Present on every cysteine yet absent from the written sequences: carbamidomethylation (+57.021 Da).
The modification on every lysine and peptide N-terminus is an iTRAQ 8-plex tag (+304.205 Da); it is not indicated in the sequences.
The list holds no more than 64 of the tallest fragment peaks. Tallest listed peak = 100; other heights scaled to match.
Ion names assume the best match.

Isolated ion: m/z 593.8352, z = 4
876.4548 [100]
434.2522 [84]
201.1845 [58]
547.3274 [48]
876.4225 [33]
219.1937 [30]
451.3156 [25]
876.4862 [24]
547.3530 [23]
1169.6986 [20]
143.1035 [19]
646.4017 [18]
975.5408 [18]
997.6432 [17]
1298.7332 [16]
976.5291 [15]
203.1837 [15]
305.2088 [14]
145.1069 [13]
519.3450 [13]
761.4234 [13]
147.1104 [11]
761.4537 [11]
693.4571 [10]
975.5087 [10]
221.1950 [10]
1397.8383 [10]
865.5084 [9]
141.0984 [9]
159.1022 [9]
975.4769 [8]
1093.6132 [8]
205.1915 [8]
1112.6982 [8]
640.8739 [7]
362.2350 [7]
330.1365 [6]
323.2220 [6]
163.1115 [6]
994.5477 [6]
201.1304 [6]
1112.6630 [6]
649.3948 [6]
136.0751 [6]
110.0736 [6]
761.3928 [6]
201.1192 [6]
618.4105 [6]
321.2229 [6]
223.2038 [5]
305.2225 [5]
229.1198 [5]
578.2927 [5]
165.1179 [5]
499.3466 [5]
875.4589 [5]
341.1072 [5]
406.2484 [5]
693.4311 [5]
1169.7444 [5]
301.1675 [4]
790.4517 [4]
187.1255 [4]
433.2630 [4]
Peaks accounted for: 451.3156 is y1, 997.6432 is y4, 1112.6982 is y5, 1169.6986 is y6, 1298.7332 is y7, 1397.8383 is y8, 434.2522 is b1, 547.3274 is b2, 646.4017 is b3, 761.4234 is b4, 876.4548 is b5, 975.5408 is b6, 640.8739 is y7-H2O^2, 519.3450 is a2, 618.4105 is a3, 305.2088 is cleaved tag
Candidate: ELVDDVVEGN[Deamidated]GGKK, fairly high
Modifications: deamidation on N10 | Bonds covered: 11 of 13 | Species: Arachis hypogaea | Observed mass: 2371.312 Da

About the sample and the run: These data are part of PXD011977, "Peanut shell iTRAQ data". Sample species: Arachis hypogaea. Recorded for this sample: run type: fraction series; material: shell; extract: high-pH reversed-phase peptide fraction; itraq channels: mixed treatment conditions. The proteins had been digested by trypsin. MS used: TripleTOF 5600.